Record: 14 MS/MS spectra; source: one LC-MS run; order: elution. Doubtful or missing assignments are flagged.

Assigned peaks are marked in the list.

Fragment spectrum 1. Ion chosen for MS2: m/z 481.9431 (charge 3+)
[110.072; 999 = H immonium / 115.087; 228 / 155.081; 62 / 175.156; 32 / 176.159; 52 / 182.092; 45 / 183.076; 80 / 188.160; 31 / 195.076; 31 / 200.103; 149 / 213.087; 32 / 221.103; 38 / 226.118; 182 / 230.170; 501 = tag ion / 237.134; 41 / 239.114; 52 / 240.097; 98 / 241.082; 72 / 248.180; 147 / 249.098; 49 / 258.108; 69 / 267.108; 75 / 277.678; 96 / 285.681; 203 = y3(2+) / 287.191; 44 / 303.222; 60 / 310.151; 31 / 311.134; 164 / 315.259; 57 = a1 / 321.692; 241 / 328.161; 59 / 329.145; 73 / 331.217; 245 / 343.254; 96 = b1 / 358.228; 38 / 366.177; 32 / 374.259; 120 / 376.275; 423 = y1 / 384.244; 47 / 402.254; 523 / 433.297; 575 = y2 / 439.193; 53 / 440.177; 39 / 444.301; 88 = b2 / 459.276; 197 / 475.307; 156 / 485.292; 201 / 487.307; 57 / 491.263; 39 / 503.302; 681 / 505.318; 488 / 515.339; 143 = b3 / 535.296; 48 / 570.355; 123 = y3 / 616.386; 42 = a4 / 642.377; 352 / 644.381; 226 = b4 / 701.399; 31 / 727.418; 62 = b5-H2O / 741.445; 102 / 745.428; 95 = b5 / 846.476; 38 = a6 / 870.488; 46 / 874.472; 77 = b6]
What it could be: {"[+229.1629]-ITAETEHGK[+229.1629]": "confident, 99%"}
Calculated monoisotopic mass: 1442.8135 Da | Explained intensity: 39% | Order taken from the database: none
Probable co-eluting peptide: [+229.1629]-TATPQQAQEVHEK[+229.1629]/4 at m/z 482.02, with b2 402.254, b3 503.302, y2 505.318, y3 642.377, y4 741.445, y5 870.488

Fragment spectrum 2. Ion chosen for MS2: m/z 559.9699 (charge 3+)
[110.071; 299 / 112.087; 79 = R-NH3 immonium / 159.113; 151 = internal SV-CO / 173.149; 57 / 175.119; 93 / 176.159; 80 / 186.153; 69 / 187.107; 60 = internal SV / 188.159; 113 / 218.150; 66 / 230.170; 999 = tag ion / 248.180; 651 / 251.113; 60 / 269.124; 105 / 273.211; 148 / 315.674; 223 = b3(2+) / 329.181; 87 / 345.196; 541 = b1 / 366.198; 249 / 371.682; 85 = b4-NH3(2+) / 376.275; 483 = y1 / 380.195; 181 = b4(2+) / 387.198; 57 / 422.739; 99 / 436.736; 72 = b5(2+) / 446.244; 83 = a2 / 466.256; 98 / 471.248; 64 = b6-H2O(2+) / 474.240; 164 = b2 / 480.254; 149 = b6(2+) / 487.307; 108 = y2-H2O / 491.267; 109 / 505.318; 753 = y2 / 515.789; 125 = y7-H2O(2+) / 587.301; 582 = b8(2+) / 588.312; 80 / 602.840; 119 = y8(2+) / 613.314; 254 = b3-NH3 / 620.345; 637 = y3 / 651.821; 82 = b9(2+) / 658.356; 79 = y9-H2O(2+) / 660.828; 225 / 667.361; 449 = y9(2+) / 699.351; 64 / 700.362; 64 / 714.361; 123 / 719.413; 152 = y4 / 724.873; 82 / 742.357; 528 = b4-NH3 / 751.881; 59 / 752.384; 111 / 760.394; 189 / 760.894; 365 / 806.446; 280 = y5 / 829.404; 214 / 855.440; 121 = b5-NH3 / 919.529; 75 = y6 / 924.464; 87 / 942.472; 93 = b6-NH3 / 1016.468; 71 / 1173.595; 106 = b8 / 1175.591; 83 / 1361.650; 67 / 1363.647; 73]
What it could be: {"[+229.1629]-DEREISVDEK[+229.1629]": "confident, 99%"}
Calculated monoisotopic mass: 1676.8987 Da | Explained intensity: 64% | Order taken from the database: none

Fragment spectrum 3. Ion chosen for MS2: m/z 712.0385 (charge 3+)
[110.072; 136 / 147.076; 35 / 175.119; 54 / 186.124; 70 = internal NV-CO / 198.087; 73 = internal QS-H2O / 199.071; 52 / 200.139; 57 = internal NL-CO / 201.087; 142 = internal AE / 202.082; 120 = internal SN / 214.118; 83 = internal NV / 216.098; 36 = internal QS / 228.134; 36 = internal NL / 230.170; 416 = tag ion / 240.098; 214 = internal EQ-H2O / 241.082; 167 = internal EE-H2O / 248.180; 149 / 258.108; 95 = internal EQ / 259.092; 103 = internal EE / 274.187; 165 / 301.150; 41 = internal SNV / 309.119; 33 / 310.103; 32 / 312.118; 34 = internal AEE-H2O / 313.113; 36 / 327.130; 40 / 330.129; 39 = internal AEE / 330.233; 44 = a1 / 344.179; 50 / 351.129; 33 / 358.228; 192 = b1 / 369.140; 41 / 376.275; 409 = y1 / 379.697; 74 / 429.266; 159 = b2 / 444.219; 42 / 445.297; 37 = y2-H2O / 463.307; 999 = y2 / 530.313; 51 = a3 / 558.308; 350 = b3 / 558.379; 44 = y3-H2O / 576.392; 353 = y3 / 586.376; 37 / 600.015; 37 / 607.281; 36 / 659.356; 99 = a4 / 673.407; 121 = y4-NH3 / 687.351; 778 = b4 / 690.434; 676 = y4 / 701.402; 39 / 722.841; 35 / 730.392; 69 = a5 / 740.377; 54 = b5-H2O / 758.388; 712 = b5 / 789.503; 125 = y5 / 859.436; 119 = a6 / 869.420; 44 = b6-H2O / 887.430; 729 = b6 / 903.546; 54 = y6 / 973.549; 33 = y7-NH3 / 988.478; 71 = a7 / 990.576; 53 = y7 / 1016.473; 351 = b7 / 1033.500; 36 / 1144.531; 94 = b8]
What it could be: {"[+229.1629]-QAEEAEEQSNVNLSK[+229.1629]": "confident, 99%"}
Calculated monoisotopic mass: 2133.0955 Da | Explained intensity: 88% | Order taken from the database: none

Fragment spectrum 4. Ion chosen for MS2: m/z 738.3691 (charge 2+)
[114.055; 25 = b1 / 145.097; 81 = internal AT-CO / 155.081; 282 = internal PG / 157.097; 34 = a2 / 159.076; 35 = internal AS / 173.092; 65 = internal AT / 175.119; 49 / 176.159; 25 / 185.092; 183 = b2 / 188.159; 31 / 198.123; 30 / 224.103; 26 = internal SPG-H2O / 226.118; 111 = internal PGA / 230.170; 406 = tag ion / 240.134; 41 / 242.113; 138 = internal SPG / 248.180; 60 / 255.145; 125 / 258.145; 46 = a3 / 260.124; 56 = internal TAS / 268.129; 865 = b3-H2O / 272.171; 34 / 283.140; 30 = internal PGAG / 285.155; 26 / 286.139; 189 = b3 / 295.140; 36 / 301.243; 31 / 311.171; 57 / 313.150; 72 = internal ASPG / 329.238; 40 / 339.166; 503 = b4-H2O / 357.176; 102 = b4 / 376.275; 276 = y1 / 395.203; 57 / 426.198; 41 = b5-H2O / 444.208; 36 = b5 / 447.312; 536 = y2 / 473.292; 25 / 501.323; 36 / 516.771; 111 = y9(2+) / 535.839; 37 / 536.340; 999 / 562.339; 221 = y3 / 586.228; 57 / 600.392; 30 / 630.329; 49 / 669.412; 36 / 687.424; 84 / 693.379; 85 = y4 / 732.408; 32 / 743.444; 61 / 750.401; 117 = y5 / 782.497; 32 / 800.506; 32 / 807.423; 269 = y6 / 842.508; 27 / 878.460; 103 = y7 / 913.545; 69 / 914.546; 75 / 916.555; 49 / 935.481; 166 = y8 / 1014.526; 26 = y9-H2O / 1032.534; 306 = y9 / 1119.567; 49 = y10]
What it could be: {"[+42.0106]-AATASPGAGGMDAK[+229.1629]": "confident, 99%"}
Calculated monoisotopic mass: 1474.7289 Da | Explained intensity: 70% | Order taken from the database: none

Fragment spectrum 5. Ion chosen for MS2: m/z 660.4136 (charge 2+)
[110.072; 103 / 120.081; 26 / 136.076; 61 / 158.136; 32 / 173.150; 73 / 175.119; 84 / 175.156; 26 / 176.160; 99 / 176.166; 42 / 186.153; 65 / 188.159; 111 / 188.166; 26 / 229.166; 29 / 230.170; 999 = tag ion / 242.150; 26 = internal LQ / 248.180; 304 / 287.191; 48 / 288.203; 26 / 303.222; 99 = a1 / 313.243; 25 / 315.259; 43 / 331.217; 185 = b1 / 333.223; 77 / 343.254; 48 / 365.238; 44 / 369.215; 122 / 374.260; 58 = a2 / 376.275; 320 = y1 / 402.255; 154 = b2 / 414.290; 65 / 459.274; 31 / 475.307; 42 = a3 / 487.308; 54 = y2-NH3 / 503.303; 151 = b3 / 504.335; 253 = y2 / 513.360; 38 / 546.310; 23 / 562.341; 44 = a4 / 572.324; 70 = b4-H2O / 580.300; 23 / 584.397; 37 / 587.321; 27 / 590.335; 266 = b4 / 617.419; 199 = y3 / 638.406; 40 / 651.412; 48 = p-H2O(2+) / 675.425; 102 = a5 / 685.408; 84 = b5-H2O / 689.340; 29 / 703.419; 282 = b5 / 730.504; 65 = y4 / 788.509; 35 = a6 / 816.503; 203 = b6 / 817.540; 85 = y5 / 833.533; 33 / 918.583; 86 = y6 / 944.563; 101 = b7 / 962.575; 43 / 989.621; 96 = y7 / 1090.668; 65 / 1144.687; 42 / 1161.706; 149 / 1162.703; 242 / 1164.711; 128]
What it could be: {"[+229.1629]-TATSLLQK[+229.1629]": "confident, 99%"}
Calculated monoisotopic mass: 1318.8226 Da | Explained intensity: 62% | Order taken from the database: none

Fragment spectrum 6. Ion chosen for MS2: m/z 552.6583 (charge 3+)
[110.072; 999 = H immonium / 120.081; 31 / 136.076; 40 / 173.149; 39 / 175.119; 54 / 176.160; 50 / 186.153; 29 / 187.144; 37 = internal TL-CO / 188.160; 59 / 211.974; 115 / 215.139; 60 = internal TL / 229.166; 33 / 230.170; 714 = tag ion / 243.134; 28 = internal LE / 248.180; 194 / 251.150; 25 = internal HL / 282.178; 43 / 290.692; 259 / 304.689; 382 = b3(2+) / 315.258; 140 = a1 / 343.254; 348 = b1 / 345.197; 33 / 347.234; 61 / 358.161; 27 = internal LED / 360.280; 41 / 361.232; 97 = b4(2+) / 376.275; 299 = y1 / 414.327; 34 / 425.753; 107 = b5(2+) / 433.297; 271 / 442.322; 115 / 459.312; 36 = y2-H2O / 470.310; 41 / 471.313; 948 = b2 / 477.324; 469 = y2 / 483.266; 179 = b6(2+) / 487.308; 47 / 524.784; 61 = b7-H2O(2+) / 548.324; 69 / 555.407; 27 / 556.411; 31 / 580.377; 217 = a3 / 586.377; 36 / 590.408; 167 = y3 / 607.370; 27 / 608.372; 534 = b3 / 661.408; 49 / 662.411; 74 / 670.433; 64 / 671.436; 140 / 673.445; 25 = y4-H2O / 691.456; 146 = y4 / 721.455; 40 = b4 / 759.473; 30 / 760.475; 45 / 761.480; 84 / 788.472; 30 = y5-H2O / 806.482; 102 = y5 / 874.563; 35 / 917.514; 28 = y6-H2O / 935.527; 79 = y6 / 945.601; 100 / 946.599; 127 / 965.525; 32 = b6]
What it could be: {"[+229.1629]-LQHLEDTLTK[+229.1629]": "confident, 99%"}
Calculated monoisotopic mass: 1654.9660 Da | Explained intensity: 72% | Order taken from the database: none

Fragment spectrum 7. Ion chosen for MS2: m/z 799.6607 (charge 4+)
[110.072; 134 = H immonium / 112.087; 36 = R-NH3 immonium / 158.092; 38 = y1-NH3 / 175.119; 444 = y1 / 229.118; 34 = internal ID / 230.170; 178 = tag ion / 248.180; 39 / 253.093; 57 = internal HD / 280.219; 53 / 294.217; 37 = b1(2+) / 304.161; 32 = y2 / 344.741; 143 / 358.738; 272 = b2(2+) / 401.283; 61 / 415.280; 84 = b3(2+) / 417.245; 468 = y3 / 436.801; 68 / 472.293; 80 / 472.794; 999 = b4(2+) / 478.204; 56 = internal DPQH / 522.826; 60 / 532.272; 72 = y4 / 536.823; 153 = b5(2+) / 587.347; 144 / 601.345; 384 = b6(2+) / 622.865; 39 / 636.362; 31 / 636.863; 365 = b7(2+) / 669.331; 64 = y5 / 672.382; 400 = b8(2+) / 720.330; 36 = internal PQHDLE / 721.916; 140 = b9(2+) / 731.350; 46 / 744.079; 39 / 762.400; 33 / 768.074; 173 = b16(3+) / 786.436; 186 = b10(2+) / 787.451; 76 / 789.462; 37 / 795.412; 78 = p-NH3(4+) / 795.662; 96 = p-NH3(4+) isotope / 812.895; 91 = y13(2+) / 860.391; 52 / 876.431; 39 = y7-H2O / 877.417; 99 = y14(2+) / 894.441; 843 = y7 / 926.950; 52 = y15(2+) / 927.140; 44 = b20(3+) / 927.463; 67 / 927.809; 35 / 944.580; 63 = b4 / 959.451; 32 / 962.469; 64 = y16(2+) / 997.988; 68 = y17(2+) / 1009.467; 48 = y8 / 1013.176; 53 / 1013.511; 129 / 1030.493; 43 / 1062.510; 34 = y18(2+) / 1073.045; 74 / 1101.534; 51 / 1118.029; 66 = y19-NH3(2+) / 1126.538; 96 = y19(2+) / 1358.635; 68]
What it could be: {"[+229.1629]-K[+229.1629]EIDQEAAVEMSQLRDPQHDLER": "confident, 99%"}
Calculated monoisotopic mass: 3194.6396 Da | Explained intensity: 81% | Order taken from the database: M11-R15, P17-Q18

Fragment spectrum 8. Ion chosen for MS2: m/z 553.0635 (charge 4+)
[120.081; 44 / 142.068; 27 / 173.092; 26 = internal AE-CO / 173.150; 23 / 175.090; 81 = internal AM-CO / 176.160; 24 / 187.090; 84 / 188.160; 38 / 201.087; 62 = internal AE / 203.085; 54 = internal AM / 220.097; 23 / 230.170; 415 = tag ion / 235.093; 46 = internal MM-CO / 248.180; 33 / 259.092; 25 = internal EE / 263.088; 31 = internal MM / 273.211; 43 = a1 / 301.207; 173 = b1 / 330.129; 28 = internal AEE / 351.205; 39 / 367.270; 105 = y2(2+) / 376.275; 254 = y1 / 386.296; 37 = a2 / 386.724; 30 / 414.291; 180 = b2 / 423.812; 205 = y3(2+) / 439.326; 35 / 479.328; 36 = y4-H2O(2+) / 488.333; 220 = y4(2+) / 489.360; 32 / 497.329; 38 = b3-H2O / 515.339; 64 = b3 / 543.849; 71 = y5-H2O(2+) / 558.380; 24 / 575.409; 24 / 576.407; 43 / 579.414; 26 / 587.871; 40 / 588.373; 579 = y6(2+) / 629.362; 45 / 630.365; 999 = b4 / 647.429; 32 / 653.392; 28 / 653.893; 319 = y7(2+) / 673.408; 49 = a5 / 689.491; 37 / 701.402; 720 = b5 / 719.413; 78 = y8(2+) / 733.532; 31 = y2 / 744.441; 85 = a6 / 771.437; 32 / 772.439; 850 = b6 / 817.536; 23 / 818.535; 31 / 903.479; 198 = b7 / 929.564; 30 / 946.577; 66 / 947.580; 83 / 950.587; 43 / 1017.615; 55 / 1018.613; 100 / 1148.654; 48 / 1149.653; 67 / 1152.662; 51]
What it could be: {"[+229.1629]-AITDAAMMAEELK[+229.1629]K[+229.1629]": "confident, 99%"}
Calculated monoisotopic mass: 2208.2466 Da | Explained intensity: 82% | Order taken from the database: A9-E10

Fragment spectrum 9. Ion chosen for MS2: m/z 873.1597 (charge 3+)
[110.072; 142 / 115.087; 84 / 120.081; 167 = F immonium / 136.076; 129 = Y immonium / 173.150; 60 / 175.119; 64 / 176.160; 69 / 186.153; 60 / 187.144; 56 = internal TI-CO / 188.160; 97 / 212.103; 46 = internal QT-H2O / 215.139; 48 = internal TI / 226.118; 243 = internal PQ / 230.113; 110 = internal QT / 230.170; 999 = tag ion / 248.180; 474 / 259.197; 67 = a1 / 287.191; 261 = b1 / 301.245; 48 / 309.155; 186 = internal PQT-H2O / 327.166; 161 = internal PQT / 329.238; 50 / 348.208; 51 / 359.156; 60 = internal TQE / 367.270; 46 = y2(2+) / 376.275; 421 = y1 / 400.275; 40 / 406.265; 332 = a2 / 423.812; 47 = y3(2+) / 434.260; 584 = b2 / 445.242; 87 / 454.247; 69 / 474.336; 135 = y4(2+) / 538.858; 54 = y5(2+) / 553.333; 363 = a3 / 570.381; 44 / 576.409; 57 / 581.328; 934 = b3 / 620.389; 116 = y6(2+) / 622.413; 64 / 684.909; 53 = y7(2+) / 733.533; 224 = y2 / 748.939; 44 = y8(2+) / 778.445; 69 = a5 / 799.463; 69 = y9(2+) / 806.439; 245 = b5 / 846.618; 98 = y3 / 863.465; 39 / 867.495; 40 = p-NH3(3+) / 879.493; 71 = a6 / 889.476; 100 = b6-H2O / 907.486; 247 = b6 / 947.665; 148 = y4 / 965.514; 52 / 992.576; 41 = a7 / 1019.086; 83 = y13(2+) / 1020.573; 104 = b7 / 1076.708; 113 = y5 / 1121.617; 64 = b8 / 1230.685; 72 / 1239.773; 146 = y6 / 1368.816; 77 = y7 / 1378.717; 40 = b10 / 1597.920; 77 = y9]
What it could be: {"[+229.1629]-GFFPQTITQEYETIK[+229.1629]K[+229.1629]": "confident, 99%"}
Calculated monoisotopic mass: 2616.4772 Da | Explained intensity: 82% | Order taken from the database: P4-Q5

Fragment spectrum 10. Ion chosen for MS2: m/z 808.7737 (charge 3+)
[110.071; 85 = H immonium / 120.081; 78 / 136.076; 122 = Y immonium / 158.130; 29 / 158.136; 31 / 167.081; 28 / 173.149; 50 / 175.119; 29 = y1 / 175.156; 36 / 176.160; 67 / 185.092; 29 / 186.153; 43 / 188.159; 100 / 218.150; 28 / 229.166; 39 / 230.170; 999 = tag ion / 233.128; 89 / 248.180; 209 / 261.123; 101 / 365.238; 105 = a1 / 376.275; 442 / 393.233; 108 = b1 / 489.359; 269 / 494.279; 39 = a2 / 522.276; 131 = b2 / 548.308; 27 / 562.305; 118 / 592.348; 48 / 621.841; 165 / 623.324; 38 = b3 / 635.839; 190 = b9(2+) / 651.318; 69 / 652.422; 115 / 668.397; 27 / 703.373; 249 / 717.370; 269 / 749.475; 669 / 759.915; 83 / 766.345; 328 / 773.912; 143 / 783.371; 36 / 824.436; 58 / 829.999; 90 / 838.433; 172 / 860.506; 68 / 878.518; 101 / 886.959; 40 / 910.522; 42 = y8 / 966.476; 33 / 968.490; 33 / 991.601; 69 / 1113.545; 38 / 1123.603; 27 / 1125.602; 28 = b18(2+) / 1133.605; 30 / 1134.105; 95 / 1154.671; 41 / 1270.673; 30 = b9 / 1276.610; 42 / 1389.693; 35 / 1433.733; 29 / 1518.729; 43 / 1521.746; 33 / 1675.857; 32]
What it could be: {"[+229.1629]-YETAHSRPVMLSPRQGLPR": "leaning, 75%"}

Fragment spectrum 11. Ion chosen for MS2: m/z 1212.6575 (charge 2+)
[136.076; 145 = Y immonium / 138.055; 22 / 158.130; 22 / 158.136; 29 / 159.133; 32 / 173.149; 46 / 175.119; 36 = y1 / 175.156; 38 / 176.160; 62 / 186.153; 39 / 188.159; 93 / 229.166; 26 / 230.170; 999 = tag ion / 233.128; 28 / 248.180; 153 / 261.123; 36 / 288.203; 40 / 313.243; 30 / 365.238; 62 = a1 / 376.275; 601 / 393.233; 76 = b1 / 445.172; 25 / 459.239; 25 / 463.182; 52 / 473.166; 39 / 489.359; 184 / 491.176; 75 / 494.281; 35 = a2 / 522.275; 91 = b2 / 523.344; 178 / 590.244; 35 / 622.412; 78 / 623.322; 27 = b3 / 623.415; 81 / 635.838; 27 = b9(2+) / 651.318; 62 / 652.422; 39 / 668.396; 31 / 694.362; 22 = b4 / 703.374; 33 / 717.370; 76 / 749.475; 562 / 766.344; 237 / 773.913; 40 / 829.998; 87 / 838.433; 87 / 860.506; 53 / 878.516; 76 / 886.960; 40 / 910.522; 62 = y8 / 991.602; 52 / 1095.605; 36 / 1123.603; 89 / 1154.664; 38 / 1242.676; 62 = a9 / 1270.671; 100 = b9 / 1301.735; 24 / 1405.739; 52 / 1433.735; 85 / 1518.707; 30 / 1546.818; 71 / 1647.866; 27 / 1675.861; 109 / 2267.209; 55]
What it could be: {"[+229.1629]-YETAHSRPVMLSPRQGLPR": "fairly confident, 85%"}
Calculated monoisotopic mass: 2423.3059 Da | Explained intensity: 30% | Order taken from the database: H5-V9, M10-L11, S12-P18

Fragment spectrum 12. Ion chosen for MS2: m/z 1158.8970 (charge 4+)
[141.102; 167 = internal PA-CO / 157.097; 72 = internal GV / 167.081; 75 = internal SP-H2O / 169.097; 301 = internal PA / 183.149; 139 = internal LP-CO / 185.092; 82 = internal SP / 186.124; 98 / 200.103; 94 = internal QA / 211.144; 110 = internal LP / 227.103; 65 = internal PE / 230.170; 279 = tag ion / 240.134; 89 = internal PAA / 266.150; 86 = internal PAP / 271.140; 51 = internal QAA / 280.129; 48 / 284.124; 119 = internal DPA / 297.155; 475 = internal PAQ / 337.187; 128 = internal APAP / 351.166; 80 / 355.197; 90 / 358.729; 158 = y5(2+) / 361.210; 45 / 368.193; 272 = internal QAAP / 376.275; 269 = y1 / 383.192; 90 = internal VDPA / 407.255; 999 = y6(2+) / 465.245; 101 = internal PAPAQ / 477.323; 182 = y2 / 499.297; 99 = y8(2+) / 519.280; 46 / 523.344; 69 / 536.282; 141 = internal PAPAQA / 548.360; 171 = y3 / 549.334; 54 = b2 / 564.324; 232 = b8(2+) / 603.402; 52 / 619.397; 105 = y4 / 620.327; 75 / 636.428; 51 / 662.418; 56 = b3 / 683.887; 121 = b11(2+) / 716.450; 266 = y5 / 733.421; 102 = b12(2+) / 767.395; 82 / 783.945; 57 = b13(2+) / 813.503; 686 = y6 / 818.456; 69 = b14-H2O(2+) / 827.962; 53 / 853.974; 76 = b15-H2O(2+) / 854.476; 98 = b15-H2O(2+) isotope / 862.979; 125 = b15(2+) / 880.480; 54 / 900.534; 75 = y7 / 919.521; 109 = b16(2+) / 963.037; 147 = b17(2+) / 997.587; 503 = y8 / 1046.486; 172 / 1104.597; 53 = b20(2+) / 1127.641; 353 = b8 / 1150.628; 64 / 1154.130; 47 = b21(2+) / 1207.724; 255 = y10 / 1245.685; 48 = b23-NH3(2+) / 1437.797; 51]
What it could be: {"[+229.1629]-YRLPPGVDPAAVTSALSPEGVLSIQAAPAPAQAPLPSPPAATK[+229.1629]": "fairly confident, 90%"}
Calculated monoisotopic mass: 4631.5733 Da | Explained intensity: 88% | Order taken from the database: Y1-R2, P4-D8, P9-A11, S14-A15, P18-G20, L22-A33, P34-L35

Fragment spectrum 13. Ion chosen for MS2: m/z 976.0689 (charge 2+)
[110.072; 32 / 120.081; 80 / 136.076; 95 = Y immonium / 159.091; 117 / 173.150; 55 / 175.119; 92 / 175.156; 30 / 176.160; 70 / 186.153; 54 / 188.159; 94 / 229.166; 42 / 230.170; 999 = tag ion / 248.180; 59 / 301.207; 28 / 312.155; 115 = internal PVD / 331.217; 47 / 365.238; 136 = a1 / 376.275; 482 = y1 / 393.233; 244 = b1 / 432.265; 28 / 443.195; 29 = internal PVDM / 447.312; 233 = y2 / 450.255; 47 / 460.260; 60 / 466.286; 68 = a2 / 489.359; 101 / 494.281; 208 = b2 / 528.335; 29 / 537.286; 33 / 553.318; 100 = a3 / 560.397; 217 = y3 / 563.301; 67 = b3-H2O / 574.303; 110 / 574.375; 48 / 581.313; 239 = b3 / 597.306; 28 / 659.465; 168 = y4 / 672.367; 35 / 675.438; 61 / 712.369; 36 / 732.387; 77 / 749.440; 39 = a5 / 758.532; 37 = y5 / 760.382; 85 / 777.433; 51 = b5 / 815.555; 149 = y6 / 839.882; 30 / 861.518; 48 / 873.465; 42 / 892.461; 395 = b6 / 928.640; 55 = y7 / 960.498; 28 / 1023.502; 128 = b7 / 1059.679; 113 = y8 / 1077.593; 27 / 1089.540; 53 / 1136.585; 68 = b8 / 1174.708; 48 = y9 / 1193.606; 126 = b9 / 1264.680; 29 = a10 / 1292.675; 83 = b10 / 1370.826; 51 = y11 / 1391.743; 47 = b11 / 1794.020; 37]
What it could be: {"[+229.1629]-YTSPVDMLGVVLAK[+229.1629]": "confident, 99%"}
Calculated monoisotopic mass: 1950.1266 Da | Explained intensity: 72% | Order taken from the database: P4-V5
Probable co-eluting peptide: [+229.1629]-TENWLSEWWLK[+229.1629]/2 at m/z 975.53, with b2 460.260, y2 489.359, b3 574.303, y3 675.438, b4 760.382, y4 861.518, b5 873.465, b6 960.498, y6 1077.593, b7 1089.540

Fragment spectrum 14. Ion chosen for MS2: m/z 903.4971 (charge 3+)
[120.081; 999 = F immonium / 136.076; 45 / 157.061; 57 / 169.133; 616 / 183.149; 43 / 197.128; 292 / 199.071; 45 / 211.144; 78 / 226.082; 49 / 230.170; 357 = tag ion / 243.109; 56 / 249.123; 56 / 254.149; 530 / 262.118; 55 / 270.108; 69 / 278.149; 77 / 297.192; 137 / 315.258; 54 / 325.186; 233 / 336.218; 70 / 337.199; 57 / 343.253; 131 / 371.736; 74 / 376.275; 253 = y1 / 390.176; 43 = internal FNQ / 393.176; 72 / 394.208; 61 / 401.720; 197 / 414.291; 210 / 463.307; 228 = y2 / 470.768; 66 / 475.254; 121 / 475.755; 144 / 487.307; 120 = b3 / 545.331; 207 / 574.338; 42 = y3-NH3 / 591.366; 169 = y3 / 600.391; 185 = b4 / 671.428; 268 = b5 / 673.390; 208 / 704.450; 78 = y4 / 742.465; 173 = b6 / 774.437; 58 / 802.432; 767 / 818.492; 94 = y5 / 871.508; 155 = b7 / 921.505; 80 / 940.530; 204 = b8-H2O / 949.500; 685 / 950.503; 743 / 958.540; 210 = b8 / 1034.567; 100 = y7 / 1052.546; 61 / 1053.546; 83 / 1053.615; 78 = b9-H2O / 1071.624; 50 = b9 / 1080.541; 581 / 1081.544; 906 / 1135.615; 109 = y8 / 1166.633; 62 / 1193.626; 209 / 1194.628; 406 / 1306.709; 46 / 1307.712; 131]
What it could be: {"[+229.1629]-SGILAAESIFNQLTSENLQSK[+229.1629]": "confident, 99%"}
Calculated monoisotopic mass: 2707.4798 Da | Explained intensity: 30% | Order taken from the database: S1-I3, F10-L13, S15-E16

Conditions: In terms of species, the sample is from Equus caballus. Snap-frozen gluteus medius lysed in RIPA with protease inhibitors, FASP trypsin digestion, TMT11 labelling, fractionation, 125 min PepMap RSLC nanoLC, Q Exactive HF-X, top-20 HCD (120k MS1, 45k MS2). The sample: strain: Thoroughbred; material: gluteus medius muscle; mixed groups: 5 RER-susceptible and 5 control horses in one TMT11 multiplex. Digestion protease: trypsin.